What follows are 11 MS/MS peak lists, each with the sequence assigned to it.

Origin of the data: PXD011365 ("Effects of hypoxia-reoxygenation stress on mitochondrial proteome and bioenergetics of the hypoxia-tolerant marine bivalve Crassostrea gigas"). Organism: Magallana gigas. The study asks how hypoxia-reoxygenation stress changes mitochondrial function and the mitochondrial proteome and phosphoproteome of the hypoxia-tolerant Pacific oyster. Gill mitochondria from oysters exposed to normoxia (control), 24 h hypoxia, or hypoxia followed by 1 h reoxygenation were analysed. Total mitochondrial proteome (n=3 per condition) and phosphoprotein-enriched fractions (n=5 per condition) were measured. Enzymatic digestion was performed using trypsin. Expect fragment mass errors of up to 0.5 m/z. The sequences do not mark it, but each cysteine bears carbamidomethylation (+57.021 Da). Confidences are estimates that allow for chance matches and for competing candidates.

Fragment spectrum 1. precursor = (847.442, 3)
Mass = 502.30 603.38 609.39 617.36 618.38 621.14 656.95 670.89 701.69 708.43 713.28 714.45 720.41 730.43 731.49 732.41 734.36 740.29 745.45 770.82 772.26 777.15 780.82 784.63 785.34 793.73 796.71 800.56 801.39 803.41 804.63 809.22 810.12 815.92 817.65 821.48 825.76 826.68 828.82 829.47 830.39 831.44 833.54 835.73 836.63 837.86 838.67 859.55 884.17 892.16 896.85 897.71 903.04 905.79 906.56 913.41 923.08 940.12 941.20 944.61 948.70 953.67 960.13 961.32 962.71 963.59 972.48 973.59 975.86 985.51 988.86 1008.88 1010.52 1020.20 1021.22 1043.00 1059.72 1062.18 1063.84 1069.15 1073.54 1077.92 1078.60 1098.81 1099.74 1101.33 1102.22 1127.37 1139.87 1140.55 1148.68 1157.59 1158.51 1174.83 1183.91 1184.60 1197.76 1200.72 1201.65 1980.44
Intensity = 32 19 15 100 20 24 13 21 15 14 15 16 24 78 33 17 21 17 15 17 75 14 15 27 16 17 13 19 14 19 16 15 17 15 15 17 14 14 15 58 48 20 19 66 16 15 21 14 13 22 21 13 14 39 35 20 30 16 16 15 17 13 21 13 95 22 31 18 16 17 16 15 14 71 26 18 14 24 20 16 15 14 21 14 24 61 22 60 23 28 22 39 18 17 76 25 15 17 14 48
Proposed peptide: EKVDMEPVVDVVVEEIIDDVIR [0.99]
Modifications: none
Intensity explained: 33%
Bonds covered: 10 of 21
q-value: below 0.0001
Peak identities:
y4	502.30
b5	603.38
y5	617.36
y5 isotope	618.38
b12++	670.89
b13++	720.41
y6	730.43
y6 isotope	731.49
b7	829.47
b16++	905.79
b17-H2O++	953.67
b17++	962.71
y8	972.48
y8 isotope	973.59
b9-NH3	1010.52
b18++	1020.20
b20++	1127.37
b21++	1183.91
y10	1200.72
y10 isotope	1201.65

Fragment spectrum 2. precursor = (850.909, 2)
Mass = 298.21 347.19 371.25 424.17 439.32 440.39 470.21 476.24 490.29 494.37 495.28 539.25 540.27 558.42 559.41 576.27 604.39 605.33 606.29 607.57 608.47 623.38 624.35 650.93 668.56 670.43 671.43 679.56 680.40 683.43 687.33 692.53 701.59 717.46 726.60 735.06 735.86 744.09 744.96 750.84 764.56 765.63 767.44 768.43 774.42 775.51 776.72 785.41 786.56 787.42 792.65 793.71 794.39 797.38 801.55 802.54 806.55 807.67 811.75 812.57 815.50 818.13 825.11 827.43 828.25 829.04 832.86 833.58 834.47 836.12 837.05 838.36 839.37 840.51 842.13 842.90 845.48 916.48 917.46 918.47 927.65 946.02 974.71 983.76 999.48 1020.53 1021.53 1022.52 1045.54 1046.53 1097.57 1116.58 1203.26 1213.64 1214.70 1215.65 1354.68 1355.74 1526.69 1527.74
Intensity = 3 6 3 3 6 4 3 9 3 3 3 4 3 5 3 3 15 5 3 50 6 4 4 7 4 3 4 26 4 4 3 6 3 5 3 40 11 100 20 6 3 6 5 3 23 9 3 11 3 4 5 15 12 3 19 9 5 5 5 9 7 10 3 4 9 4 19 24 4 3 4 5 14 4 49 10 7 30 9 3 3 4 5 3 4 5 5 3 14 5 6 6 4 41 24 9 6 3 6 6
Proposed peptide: VDEGSPAEAAGLKEGDR [0.99]
Modifications: none
Intensity explained: 61%
Bonds covered: 14 of 16
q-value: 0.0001
Peak identities:
y3	347.19
b5-H2O	470.21
y4	476.24
y5	604.39
y5 isotope	605.33
y12++	607.57
y14++	679.56
y6	717.46
y15-H2O++	735.06
y15++	744.09
b8-H2O	767.44
b8-H2O isotope	768.43
y7	774.42
y7 isotope	775.51
b8	785.41
b8 isotope	786.56
y16++	801.55
y8-H2O	827.43
b9-H2O	838.36
b9-NH3	839.37
b9-NH3 isotope	840.51
parent-H2O++	842.13
y8	845.48
y9	916.48
y9 isotope	917.46
y10	1045.54
y10 isotope	1046.53
b12	1097.57
y11	1116.58
y12	1213.64
y12 isotope	1214.70
b14	1354.68
b14 isotope	1355.74
b16	1526.69
b16 isotope	1527.74

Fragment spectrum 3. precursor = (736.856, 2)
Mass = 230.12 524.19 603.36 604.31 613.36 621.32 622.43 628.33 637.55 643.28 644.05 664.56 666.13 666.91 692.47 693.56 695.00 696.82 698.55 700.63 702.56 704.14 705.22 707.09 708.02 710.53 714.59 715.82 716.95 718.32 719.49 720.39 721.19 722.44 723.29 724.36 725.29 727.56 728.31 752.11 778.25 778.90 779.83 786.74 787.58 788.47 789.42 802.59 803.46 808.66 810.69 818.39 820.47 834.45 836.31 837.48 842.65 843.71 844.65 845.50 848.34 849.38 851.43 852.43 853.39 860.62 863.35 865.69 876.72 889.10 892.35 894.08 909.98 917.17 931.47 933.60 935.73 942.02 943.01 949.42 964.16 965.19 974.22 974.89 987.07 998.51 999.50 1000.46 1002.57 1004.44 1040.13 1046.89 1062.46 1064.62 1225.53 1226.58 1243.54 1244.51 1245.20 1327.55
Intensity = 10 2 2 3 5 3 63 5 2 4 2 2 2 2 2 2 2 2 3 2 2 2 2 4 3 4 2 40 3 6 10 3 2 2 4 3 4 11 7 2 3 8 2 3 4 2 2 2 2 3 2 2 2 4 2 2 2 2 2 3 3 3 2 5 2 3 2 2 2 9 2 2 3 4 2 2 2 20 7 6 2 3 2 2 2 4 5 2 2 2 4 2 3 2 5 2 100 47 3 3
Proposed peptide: TQPFFNTIDFDK [0.99]
Modifications: none
Intensity explained: 49%
Bonds covered: 4 of 11
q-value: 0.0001
Peak identities:
b2	230.12
y4	524.19
b5-NH3	604.31
b5	621.32
y10++	622.43
b6-NH3	718.32
parent-H2O++	727.56
y7-H2O	834.45
y7	852.43
y7 isotope	853.39
b8-H2O	931.47
b8	949.42
y8	999.50
y8 isotope	1000.46
y10-H2O	1225.53
y10	1243.54
y10 isotope	1244.51

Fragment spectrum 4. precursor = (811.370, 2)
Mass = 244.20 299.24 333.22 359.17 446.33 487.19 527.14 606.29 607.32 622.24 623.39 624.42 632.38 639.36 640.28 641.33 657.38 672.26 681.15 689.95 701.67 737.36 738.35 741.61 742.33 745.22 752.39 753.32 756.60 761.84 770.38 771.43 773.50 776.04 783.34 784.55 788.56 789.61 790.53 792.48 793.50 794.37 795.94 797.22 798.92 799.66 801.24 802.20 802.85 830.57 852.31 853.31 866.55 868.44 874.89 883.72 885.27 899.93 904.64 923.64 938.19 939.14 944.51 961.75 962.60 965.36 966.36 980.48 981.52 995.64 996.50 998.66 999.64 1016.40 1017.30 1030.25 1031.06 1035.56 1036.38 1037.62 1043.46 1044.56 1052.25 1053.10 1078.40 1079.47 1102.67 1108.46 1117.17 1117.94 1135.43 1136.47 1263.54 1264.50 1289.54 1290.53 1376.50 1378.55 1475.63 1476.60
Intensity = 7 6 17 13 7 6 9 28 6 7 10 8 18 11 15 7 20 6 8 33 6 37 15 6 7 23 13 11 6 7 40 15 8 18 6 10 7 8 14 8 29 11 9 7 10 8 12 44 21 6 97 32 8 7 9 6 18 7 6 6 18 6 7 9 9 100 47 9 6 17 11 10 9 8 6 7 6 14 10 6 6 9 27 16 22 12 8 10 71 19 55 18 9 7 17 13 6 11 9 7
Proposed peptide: GWDQGLLDMCIGEK [0.99]
Modifications: only the fixed ones
Intensity explained: 57%
Bonds covered: 11 of 13
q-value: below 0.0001
Peak identities:
b2	244.20
y3	333.22
b3	359.17
y4	446.33
b4	487.19
b5-NH3	527.14
y5	606.29
y5 isotope	607.32
y11++	632.38
b6-H2O	639.36
b6-NH3	640.28
b6-NH3 isotope	641.33
b6	657.38
y12++	689.95
y6	737.36
y6 isotope	738.35
a7	742.33
b7-H2O	752.39
b7	770.38
b7 isotope	771.43
parent-H2O++	802.20
y7	852.31
y7 isotope	853.31
b8-NH3	868.44
b8	885.27
y8	965.36
y8 isotope	966.36
b9	1016.40
b9 isotope	1017.30
y9	1078.40
y9 isotope	1079.47
y10	1135.43
y10 isotope	1136.47
y11	1263.54
y11 isotope	1264.50
b11	1289.54
b11 isotope	1290.53
y12	1378.55
b13	1475.63
b13 isotope	1476.60

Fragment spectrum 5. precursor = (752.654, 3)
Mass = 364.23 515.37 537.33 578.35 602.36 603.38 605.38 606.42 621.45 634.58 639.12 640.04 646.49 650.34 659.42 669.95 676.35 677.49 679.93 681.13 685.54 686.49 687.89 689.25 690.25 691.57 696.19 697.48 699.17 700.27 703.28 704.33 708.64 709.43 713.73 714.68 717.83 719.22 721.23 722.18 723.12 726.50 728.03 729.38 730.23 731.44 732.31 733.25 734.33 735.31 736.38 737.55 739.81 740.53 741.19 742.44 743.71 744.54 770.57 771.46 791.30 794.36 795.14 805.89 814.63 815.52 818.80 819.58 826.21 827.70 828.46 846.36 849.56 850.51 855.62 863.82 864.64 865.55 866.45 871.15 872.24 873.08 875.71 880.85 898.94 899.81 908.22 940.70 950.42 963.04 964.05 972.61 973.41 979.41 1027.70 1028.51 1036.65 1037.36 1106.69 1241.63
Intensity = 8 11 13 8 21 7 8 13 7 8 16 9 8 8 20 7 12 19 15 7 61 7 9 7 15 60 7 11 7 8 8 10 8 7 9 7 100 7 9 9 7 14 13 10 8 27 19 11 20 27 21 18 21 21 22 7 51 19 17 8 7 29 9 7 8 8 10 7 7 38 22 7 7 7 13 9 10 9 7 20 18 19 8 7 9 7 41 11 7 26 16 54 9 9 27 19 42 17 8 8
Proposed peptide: AIQEADYSHFDDFDSPNER [0.99]
Modifications: none
Intensity explained: 22%
Bonds covered: 9 of 18
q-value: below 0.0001
Peak identities:
y4	515.37
y5	602.36
y5 isotope	603.38
y10++	621.45
y17+++	691.57
y6-NH3	700.27
b13++	770.57
b7	791.30
b14++	827.70
y7-H2O	846.36
y15++	908.22
y16++	972.61
y8	979.41
y17++	1036.65
y10	1241.63

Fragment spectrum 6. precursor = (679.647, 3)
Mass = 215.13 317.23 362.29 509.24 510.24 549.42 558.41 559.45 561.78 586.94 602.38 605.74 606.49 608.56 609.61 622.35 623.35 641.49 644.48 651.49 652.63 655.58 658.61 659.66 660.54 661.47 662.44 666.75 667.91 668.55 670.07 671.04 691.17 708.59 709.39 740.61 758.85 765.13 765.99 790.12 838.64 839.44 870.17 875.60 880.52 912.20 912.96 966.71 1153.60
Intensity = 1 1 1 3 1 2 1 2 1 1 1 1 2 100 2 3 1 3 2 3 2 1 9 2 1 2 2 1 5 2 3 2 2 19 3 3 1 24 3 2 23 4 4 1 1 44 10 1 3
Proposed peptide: DVFM[+15.9949]LNDDELYESFKR [0.90]
Modifications: oxidation on M4
Intensity explained: 72%
Bonds covered: 6 of 15
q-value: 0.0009
Peak identities:
b4	509.24
b4 isotope	510.24
y13+++	559.45
y14+++	608.56
b5	622.35
b5 isotope	623.35
y15+++	641.49
y10++	651.49
y11++	708.59
y12++	765.13
y13++	838.64
y14++	912.20

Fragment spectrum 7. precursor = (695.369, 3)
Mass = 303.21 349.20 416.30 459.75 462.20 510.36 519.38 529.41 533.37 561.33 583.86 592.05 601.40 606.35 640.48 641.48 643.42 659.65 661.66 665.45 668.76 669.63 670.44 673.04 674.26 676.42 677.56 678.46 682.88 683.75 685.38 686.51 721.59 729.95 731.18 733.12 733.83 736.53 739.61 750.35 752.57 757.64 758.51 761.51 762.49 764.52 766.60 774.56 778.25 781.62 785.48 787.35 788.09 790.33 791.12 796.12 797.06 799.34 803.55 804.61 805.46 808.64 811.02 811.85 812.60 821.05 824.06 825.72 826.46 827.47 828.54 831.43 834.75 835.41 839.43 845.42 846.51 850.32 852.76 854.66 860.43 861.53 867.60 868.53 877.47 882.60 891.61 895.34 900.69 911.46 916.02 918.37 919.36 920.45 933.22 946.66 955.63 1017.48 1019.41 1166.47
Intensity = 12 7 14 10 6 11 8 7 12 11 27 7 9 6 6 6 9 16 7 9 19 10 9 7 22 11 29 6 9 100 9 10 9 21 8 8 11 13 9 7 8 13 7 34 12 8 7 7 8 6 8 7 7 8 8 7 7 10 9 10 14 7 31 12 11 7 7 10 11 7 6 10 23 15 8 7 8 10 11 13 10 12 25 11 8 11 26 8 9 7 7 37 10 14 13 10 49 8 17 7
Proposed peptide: EHLLLAQLFTDCNLLQR [0.99]
Modifications: only the fixed ones
Intensity explained: 26%
Bonds covered: 11 of 16
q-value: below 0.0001
Peak identities:
y2	303.21
y3	416.30
b8++ or y7++	459.75
y8++	510.36
y4	529.41
b9++	533.37
y9++ or b10++	583.86
b5	606.35
y10++	640.48
y5	643.42
b6	677.56
b6 isotope	678.46
b12++	721.59
b13++	778.25
y6	803.55
b7	805.46
b15++	891.61
y7	918.37
y7 isotope	919.36
b16++	955.63
y8	1019.41

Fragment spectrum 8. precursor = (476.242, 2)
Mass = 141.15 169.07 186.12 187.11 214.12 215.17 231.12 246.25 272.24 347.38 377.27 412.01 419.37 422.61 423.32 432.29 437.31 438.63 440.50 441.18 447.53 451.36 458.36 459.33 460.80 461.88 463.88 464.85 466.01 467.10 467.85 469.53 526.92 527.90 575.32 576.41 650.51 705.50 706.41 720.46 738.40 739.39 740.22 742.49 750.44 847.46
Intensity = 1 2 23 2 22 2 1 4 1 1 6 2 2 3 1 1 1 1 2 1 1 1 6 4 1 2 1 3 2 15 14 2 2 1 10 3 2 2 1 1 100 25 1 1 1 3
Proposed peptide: NVYVEAEK [0.95]
Modifications: none
Intensity explained: 71%
Bonds covered: 3 of 7
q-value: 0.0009
Peak identities:
a2	186.12
b2	214.12
b3	377.27
y7++	419.37
parent-H2O++	467.10
y5	575.32
y5 isotope	576.41
y6	738.40
y6 isotope	739.39

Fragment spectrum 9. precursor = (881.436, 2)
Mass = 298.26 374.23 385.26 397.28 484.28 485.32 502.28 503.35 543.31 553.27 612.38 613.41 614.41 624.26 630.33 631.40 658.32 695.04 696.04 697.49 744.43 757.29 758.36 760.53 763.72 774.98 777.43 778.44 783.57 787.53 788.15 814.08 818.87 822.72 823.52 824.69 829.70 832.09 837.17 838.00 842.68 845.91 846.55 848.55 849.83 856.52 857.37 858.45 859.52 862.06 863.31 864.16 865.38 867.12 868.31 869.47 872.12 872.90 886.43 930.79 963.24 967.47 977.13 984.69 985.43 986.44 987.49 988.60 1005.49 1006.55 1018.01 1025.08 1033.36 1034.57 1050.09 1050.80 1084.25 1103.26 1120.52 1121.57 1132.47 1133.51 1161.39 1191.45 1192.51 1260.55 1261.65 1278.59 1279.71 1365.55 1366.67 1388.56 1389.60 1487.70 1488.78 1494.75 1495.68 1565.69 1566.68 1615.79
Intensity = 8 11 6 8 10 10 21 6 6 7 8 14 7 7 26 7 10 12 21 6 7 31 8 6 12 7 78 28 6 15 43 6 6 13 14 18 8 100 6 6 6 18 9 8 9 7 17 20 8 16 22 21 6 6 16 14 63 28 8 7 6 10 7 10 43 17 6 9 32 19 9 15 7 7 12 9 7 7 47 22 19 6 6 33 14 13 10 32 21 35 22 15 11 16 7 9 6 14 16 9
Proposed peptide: VPAESSADEVFQQVQK [0.99]
Modifications: none
Intensity explained: 64%
Bonds covered: 15 of 15
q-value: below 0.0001
Peak identities:
y3	374.23
b4	397.28
b5 or y4-H2O	484.28
y4-NH3	485.32
y4	502.28
a6	543.31
b6-H2O	553.27
y5-H2O	612.38
b7-H2O	624.26
y5	630.33
y5 isotope	631.40
b8	757.29
b8 isotope	758.36
y6	777.43
y6 isotope	778.44
y14++	783.57
y15++	832.09
y7-H2O	858.45
y7-H2O isotope	859.52
b9-H2O	868.31
parent-H2O++	872.12
b9	886.43
b10-H2O	967.47
b10	985.43
b10 isotope	986.44
y8	1005.49
y8 isotope	1006.55
y9	1120.52
y9 isotope	1121.57
b11	1132.47
b11 isotope	1133.51
y10	1191.45
y10 isotope	1192.51
b12	1260.55
b12 isotope	1261.65
y11	1278.59
y11 isotope	1279.71
y12	1365.55
y12 isotope	1366.67
b13	1388.56
b13 isotope	1389.60
b14	1487.70
b14 isotope	1488.78
y13	1494.75
y13 isotope	1495.68
y14	1565.69
y14 isotope	1566.68
b15	1615.79

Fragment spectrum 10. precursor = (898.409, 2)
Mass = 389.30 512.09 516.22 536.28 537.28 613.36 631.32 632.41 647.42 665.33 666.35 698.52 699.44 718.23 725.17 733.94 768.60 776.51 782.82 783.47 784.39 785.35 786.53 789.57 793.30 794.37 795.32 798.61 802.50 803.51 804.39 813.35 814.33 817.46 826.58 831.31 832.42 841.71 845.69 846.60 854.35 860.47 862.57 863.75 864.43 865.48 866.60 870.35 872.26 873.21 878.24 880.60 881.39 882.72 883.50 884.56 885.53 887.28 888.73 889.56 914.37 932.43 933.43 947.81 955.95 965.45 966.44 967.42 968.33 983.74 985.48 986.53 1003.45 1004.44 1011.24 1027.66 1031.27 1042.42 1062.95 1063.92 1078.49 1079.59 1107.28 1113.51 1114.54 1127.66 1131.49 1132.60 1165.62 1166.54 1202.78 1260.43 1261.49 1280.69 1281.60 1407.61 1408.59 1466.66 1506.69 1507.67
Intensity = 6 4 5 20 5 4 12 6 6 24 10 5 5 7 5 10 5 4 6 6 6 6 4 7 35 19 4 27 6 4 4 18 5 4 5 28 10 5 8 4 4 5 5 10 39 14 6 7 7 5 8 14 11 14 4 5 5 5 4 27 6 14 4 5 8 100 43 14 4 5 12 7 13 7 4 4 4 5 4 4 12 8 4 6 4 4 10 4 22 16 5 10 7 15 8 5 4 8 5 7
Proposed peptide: AEEWDSITAQEFVDR [0.99]
Modifications: none
Intensity explained: 68%
Bonds covered: 12 of 14
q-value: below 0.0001
Peak identities:
y3	389.30
b4	516.22
y4	536.28
y4 isotope	537.28
b5	631.32
b5 isotope	632.41
y5-H2O	647.42
y5	665.33
y5 isotope	666.35
b6	718.23
y12++	733.94
y6	793.30
y6 isotope	794.37
y13++	798.61
b7-H2O	813.35
b7-H2O isotope	814.33
b7	831.31
b7 isotope	832.42
y7	864.43
y7 isotope	865.48
parent-H2O++	889.56
b8-H2O	914.37
b8	932.43
b8 isotope	933.43
y8	965.45
y8 isotope	966.44
b9-H2O	985.48
b9-H2O isotope	986.53
b9	1003.45
b9 isotope	1004.44
y9	1078.49
y9 isotope	1079.59
b10-H2O	1113.51
b10	1131.49
b10 isotope	1132.60
y10	1165.62
y10 isotope	1166.54
b11	1260.43
b11 isotope	1261.49
y11	1280.69
y11 isotope	1281.60
b12	1407.61
b12 isotope	1408.59
y12	1466.66
b13	1506.69

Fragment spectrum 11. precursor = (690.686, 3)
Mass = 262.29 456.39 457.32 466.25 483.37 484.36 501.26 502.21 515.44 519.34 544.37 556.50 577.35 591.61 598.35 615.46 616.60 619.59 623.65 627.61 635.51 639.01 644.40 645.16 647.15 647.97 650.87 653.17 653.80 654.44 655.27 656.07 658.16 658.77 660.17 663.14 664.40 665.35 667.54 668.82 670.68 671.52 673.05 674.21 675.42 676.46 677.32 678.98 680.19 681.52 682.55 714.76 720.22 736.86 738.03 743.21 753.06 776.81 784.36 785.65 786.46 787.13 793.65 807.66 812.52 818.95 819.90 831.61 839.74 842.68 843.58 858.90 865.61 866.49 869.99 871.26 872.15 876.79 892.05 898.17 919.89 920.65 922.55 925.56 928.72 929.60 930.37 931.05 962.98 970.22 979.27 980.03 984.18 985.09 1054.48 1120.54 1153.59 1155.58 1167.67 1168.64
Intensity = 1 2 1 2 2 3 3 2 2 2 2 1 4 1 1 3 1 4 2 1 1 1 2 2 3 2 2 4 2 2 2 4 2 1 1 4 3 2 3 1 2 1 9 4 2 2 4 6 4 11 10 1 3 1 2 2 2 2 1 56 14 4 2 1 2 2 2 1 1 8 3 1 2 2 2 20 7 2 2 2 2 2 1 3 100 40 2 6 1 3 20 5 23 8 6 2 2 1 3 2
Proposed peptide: LTDGNPNITDLSDVNRPTK [0.99]
Modifications: none
Intensity explained: 42%
Bonds covered: 6 of 18
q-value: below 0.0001
Peak identities:
y5	615.46
y5 isotope	616.60
b13++	678.98
y14++ or b15++	785.65
y7-NH3	812.52
y15++	842.68
y16++	871.26
y17++	928.72
y18++	979.27